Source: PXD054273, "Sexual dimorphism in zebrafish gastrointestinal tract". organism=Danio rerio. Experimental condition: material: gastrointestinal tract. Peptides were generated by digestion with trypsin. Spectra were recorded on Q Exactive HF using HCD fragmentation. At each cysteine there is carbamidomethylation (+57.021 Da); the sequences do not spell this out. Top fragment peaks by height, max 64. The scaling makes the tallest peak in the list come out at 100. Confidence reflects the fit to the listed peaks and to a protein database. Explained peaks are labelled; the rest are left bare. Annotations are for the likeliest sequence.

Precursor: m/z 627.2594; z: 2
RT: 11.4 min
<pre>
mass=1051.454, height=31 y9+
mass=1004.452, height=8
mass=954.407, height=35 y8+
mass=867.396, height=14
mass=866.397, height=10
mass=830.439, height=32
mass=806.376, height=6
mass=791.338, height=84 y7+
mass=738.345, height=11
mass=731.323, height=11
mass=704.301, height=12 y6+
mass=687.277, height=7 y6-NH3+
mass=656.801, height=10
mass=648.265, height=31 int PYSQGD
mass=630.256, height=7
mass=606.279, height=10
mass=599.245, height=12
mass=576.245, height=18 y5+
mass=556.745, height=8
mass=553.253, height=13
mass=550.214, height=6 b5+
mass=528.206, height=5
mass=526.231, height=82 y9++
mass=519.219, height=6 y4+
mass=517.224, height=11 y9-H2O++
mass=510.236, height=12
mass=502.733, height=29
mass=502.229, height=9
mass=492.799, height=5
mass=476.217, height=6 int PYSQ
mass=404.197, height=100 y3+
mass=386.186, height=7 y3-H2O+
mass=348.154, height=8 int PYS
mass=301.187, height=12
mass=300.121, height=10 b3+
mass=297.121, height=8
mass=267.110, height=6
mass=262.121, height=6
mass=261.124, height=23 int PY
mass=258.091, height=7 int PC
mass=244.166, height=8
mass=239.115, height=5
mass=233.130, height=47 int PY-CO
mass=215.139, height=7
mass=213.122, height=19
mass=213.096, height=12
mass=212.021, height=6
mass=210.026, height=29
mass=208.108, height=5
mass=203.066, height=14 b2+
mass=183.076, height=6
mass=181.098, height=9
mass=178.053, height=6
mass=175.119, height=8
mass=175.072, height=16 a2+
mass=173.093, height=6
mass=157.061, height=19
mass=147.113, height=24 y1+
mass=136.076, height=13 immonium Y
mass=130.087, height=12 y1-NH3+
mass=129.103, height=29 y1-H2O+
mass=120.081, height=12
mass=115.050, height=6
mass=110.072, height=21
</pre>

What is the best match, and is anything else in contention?
SDPYSQGDPCK, 99%

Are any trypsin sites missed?
There are none.

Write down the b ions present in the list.
b2, b3 and b5.

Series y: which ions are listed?
y1, y3, y4, y5, y6, y7, y8 and y9.